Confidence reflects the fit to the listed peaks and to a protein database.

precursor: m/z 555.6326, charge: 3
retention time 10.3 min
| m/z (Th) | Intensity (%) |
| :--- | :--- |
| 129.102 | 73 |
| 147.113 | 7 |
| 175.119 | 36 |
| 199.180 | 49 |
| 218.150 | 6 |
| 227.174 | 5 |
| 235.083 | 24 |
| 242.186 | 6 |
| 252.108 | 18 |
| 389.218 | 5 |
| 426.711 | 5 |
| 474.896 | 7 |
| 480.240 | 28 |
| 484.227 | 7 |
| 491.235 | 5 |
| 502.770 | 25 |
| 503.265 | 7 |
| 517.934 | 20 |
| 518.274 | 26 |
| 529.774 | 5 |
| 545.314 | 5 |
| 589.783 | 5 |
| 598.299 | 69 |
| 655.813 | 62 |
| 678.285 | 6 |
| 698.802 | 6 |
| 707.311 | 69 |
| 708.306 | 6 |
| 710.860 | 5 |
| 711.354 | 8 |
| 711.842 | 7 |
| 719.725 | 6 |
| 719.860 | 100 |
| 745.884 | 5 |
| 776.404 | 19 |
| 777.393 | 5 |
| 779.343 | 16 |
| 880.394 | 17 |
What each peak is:
| m/z | ion |
|---|---|
| 175.12 | y1 |
| 199.18 | a2 |
| 227.17 | b2 |
| 242.19 | internal-LK |
| 389.22 | y3 |
| 480.24 | y11+++ |
| 517.93 | y12+++ |
| 529.77 | y8++ |
| 589.78 | y9-NH3++ |
| 598.30 | y9++ |
| 655.81 | y10++ |
| 710.86 | y11-H2O++ |
| 711.35 | y11-NH3++ |
| 719.86 | y11++ |
| 745.88 | b12++ |
| 776.40 | y12++ |
Sequence: LLKDHQQRQEVDR
Probability: 0.99
Modifications: none
Elemental formula: C69H117N25O23
Mass error: +0.3 ppm
Neutral mass: 1663.876 Da

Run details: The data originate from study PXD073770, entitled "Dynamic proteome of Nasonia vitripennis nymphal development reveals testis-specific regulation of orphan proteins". Organism(s): Nasonia vitripennis. Cleavage enzyme: trypsin. The experiment used Q Exactive HF as its mass spectrometer.